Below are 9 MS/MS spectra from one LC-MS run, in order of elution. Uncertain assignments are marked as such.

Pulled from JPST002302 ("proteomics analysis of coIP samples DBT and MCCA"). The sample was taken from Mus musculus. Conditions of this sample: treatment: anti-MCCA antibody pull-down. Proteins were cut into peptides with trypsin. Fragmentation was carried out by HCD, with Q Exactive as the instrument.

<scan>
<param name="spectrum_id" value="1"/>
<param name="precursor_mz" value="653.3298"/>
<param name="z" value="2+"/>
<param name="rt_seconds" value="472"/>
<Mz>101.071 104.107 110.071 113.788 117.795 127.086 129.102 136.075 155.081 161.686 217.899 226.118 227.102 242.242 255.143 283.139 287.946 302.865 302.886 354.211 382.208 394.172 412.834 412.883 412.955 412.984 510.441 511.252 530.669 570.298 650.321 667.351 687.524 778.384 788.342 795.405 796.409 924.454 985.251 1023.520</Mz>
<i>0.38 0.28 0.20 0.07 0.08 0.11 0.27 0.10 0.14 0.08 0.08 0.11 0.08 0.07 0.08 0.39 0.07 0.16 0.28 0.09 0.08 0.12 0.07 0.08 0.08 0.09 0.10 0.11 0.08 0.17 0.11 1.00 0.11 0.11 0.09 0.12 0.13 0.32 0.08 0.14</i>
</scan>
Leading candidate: GPQVQ(deam)QPPPSNR, 0.99
PTMs: deamidation on Q5
Monoisotopic mass: 1304.6473 Da
Bonds covered: 6 of 11
Neutral mass: 1304.645 Da
Assigned peaks: 667.351 [y6], 283.139 [b3], 101.071 [imm(Q)], 924.454 [y8], 570.298 [y5], 1023.520 [y9], 155.081 [b2], 795.405 [y7], 127.086 [a2], 778.384 [y7-NH3], 226.118 [int(PQ)], 511.252 [b5], 650.321 [y6-NH3], 354.211 [a4], 255.143 [a3], 382.208 [b4]

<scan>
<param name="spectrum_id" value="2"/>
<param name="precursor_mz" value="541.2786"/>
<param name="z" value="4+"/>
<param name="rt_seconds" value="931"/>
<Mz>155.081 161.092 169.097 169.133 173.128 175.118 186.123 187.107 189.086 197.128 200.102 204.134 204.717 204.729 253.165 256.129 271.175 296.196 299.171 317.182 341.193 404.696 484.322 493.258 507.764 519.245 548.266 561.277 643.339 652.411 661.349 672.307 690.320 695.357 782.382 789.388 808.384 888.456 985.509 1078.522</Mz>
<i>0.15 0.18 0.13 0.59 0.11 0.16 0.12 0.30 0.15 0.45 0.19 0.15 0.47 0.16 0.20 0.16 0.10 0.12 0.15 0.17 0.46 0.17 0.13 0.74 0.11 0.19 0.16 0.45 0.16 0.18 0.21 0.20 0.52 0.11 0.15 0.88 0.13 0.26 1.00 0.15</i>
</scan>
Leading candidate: STSK(cam)SIM(ox)AAAGVPVVEGYHGK, 0.70 / another sequence or form, 0.30
Neutral mass: 2161.085 Da
Assigned peaks: 985.509 [y9], 789.388 [y7], 493.258 [y9^2], 169.133 [int(VP-CO)], 690.320 [y6], 341.193 [y3], 197.128 [int(VP)], 561.277 [y5], 187.107 [y2-NH3], 888.456 [y8], 661.349 [b6], 672.307 [y6-H2O], 200.102 [int(AAG)], 161.092 [a2], 404.696 [b7^2], 643.339 [b6-H2O], 548.266 [b5], 1078.522 [b11], 299.171 [int(AAGV)], 204.134 [y2], 189.086 [b2], 808.384 [b7], 186.123 [y2-H2O], 296.196 [int(VPV)]

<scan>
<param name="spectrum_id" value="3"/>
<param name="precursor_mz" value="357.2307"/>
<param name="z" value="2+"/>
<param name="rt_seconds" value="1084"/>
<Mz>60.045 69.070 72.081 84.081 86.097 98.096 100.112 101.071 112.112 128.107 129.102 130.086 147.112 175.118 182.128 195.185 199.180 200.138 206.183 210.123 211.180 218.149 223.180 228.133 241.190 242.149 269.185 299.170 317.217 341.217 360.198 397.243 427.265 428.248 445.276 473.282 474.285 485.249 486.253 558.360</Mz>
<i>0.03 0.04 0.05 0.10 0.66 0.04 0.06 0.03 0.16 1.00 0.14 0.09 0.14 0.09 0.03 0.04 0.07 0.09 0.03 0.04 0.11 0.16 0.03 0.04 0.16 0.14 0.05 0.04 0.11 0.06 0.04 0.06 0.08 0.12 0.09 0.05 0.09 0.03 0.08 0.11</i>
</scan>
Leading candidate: (ac)-ILGAVAK, 0.85 / another sequence or form, 0.15
PTMs: acetylation on the N-terminus
Monoisotopic mass: 712.4483 Da
Bonds covered: 5 of 6
Neutral mass: 712.447 Da
Assigned peaks: 128.107 [a1], 86.097 [imm(L/I)], 218.149 [y2], 241.190 [a2], 147.112 [y1], 242.149 [int(LGA)], 129.102 [y1-H2O], 428.248 [y5-NH3], 558.360 [y6], 317.217 [y3], 84.081 [imm(K-NH3)], 200.138 [y2-H2O], 130.086 [y1-NH3], 445.276 [y5], 341.217 [int(LGAV)], 397.243 [b4], 72.081 [imm(V)], 269.185 [b2], 299.170 [int(GAVA)], 228.133 [int(GAV)]

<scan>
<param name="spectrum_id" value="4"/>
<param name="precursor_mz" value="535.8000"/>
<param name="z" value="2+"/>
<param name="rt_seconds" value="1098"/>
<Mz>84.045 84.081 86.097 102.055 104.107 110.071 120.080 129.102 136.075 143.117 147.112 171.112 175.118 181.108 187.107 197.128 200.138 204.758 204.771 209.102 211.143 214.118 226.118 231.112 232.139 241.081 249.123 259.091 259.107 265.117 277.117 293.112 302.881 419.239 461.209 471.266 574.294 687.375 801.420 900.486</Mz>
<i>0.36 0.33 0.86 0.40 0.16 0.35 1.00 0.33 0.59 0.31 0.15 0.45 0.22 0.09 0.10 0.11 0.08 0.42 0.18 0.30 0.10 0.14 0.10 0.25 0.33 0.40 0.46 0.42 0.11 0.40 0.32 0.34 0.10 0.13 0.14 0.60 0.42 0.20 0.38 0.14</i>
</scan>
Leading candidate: VAVNILNN(deam)GR, 0.95 / VAVNILN(deam)NGR, 0.05
Positional isomers that this scan does not fully resolve.
PTMs: deamidation on N8
Monoisotopic mass: 1069.5880 Da
Bonds covered: 7 of 9
Neutral mass: 1069.585 Da
Assigned peaks for the first candidate: 86.097 [imm(L/I)], 171.112 [b2], 574.294 [y5], 801.420 [y7], 232.139 [y2], 143.117 [a2], 175.118 [y1], 687.375 [y6], 461.209 [y4], 900.486 [y8]

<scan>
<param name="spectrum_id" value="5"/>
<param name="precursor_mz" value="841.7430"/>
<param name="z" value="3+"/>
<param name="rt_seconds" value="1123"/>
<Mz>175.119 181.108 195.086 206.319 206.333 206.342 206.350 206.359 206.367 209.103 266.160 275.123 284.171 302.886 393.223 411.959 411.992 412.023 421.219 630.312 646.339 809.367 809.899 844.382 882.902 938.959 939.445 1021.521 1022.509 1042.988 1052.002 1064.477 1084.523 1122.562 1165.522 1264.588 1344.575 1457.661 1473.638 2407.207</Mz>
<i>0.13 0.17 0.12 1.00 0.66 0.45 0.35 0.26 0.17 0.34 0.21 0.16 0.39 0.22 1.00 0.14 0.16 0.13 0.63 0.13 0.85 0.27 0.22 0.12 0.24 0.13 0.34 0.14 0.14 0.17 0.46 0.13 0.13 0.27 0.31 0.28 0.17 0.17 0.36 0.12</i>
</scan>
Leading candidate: (+26)-LSGHPEFEAGNVHTDFIPQHHK, 0.75 / another sequence or form, 0.25
Neutral mass: 2522.207 Da
Assigned peaks: 393.223 [a4], 646.339 [y5], 421.219 [b4], 1052.002 [b19^2], 284.171 [y2], 939.445 [b17^2], 1165.522 [b11], 1264.588 [b12], 1122.562 [y9], 809.367 [b15^2], 882.902 [b16^2], 266.160 [y2-H2O], 1042.988 [b19-H2O^2], 1021.521 [y8], 938.959 [y16^2], 630.312 [y10^2]

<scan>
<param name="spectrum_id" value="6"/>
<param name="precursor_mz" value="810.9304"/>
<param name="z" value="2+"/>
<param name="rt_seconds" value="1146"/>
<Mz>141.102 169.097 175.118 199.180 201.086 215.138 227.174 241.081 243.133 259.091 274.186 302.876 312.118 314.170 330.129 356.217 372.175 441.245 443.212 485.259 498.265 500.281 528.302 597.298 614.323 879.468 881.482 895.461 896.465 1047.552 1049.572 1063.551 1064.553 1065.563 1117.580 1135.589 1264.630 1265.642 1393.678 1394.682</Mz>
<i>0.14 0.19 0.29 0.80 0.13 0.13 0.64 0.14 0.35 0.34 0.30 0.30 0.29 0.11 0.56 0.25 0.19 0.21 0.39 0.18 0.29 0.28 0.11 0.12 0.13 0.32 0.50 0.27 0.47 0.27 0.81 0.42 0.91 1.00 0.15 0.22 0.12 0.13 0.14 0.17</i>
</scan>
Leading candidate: IIEEAP(ox)APGINPEVR, 0.70 / another sequence or form, 0.30
Neutral mass: 1619.846 Da
Assigned peaks: 1065.563 [y10], 199.180 [a2], 227.174 [b2], 330.129 [int(EEA)], 881.482 [y8], 443.212 [int(IEEA)], 243.133 [int(IE)], 259.091 [int(EE)], 274.186 [y2], 312.118 [int(EEA-H2O)], 175.118 [y1], 500.281 [y4], 1047.552 [y10-H2O], 356.217 [b3], 441.245 [y8^2], 169.097 [int(AP)], 372.175 [int(IEE)], 485.259 [b4], 1394.682 [y13], 241.081 [int(EE-H2O)], 141.102 [int(AP-CO)], 1265.642 [y12], 614.323 [y5], 215.138 [int(IE-CO)], 201.086 [int(EA)], 597.298 [y5-NH3]

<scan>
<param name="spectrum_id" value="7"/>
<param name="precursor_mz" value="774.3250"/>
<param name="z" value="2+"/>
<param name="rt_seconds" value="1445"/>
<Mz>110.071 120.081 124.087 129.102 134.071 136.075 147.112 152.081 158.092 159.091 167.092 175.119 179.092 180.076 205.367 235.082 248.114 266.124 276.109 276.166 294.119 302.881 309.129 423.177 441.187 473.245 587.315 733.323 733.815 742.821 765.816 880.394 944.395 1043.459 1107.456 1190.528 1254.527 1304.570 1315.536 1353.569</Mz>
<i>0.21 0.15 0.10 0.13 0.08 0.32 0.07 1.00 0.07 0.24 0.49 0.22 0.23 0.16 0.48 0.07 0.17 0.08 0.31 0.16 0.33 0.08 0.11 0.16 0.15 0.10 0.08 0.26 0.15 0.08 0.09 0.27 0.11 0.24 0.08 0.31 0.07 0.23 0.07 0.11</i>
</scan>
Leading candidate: (ac)-HNFYFM(ox)EMNTR, 0.50 / (ac)-HNFYFMEM(ox)NTR, 0.40
Positional isomers that this scan does not fully resolve.
Neutral mass: 1546.635 Da
Assigned peaks for the first candidate: 152.081 [a1], 294.119 [b2], 136.075 [imm(Y)], 276.109 [b2-H2O], 1190.528 [y9-CH4SO], 880.394 [y7-CH4SO], 733.323 [y6-CH4SO], 1043.459 [y8-CH4SO], 1304.570 [y10-CH4SO], 175.119 [y1], 110.071 [imm(H)], 276.166 [y2], 180.076 [b1], 423.177 [b3-H2O], 120.081 [imm(F)], 441.187 [b3], 944.395 [y7], 765.816 [precursor-NH3^2], 266.124 [a2], 1107.456 [y8], 158.092 [y1-NH3], 1254.527 [y9]

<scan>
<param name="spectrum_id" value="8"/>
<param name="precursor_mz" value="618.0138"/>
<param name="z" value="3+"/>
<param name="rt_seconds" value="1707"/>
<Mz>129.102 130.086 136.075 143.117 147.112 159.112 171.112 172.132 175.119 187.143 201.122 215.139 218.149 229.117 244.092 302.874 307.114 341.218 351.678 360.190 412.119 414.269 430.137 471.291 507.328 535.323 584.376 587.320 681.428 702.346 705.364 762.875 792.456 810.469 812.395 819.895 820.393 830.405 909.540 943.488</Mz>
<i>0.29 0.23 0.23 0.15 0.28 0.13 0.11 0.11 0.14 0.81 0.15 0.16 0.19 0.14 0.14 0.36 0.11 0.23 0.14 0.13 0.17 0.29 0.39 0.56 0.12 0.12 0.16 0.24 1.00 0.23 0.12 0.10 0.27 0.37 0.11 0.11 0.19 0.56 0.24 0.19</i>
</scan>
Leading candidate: (ac)-KM(ox)GLVDQLVEPLGPGIK, 0.90
PTMs: acetylation on the N-terminus and oxidation on M2
Monoisotopic mass: 1851.0176 Da
Bonds covered: 12 of 16
Neutral mass: 1851.020 Da
Assigned peaks: 681.428 [y7], 830.405 [b7], 471.291 [y5], 810.469 [y8], 129.102 [y1-H2O], 414.269 [y4], 147.112 [y1], 792.456 [y8-H2O], 909.540 [y9], 587.320 [b5], 130.086 [y1-NH3], 341.218 [y7^2], 702.346 [b6], 943.488 [b8], 584.376 [y6], 201.122 [int(VE-CO)], 143.117 [a1], 244.092 [int(DQ)], 351.678 [b6^2], 229.117 [int(VE)], 159.112 [y3^2], 535.323 [int(PLGPGI)], 171.112 [b1], 812.395 [b7-H2O]

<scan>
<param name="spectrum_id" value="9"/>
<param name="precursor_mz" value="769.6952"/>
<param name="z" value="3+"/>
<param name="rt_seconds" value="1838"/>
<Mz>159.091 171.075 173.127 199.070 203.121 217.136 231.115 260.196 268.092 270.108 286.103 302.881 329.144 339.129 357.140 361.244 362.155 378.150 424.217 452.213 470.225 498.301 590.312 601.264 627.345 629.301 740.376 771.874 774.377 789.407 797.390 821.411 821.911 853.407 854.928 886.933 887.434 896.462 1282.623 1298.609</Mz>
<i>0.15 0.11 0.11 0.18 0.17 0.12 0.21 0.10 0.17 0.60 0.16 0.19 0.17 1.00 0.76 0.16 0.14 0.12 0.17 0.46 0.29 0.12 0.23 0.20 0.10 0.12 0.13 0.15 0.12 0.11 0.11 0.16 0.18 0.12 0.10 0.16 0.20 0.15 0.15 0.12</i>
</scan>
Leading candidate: C(cam)HKRTGFSTSPESPYTHWK selected as M+1, 0.45 / QC(cam)SNLEMAIADAEQRGDSALK, 0.05 / another sequence or form, 0.50
More than one peptide fits the precursor and some of the fragments.
Neutral mass: 2306.064 Da (M+1 peak)
Assigned peaks for the first candidate: 887.434 [b7], 159.091 [imm(W)], 740.376 [b6]